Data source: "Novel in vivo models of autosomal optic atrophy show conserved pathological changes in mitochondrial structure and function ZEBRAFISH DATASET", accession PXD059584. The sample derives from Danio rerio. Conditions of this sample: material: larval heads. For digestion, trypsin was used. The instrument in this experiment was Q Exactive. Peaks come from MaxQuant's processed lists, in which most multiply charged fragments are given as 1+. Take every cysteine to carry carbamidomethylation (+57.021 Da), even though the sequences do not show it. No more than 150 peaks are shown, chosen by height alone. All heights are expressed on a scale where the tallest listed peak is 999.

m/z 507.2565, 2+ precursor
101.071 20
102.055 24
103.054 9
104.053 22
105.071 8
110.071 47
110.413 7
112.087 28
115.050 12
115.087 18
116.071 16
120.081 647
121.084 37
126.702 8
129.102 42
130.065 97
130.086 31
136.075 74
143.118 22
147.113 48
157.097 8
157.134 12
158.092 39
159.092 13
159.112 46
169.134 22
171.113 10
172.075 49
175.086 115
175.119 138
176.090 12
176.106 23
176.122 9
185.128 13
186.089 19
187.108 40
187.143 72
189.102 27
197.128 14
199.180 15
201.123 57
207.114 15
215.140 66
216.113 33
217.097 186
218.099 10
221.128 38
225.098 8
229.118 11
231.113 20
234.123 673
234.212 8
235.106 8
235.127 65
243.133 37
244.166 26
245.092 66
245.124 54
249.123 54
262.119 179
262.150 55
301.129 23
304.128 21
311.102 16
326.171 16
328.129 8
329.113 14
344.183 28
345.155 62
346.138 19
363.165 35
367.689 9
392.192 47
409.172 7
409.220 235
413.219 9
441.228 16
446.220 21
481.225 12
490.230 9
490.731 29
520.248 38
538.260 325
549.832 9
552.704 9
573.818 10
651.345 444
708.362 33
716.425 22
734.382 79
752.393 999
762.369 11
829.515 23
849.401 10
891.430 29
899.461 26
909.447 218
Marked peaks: 752.393 = y(6); 234.123 = a(2); 120.081 = Imm-F; 651.345 = y(5); 538.260 = y(4); 409.220 = y(3); 217.097 = int(FS-H2O); 262.119 = b(2); 175.119 = y(1); 734.382 = y(6)-H2O; 187.143 = int(TL-CO); 215.140 = int(TL); 245.092 = b(2)-NH3; 235.127 = a(2) isotope; 345.155 = b(3)-H2O; 262.150 = y(2); 249.123 = int(FT); 245.124 = y(2)-NH3; 392.192 = y(3)-NH3; 158.092 = y(1)-NH3; 520.248 = y(4)-H2O; 221.128 = int(FT-CO); 243.133 = int(LE); 121.084 = Imm-F isotope; 363.165 = b(3); 112.087 = Imm-R-NH3; 344.183 = int(TLE); 899.461 = y(7); 102.055 = Imm-E; 231.113 = int(FT-H2O); 346.138 = b(3)-NH3; 326.171 = int(TLE-H2O); 441.228 = y(7)-H2O^2; 207.114 = int(FS-CO); 197.128 = int(TL-H2O); 218.099 = int(FS-H2O) isotope; 176.122 = y(1) isotope; 235.106 = int(FS)
Candidates: {"NFTLEFSR": "99%"}
Modified residues: none
Chemical formula: C46H68N12O14
Calculated monoisotopic mass: 1012.4978 Da
Matched intensity: 75%
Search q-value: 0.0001
Species: Danio rerio